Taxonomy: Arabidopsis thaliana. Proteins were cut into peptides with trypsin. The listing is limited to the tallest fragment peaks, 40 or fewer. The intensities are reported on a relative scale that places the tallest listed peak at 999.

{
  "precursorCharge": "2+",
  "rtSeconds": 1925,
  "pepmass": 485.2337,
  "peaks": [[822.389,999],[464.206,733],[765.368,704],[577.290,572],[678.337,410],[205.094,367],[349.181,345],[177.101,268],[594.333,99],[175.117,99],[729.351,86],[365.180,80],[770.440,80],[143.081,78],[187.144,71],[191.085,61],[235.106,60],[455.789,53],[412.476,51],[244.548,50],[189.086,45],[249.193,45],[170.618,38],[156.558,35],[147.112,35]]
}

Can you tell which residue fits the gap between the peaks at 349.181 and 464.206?
With a residue mass of 115.027, aspartate (D) matches the gap of 115.025.

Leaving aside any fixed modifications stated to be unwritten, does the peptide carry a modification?
No reportable modification.

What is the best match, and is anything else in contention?
FGSTLDSSR [99%]

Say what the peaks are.
175.117: y1, 177.101: a2, 189.086: internal ST, 205.094: b2, 349.181: y3, 464.206: y4, 577.290: y5, 678.337: y6, 765.368: y7, 822.389: y8

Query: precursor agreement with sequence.
Calculated m/z: 485.2354; error: -3.6 ppm.

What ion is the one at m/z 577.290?
m/z 577.290 is labelled y5, which refers to the last 5 residues (LDSSR), charge 1+.

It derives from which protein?
Sucrose nonfermenting 4-like protein (SNF4, Q944A6), residues 2 to 10 (shared; other genes: 2).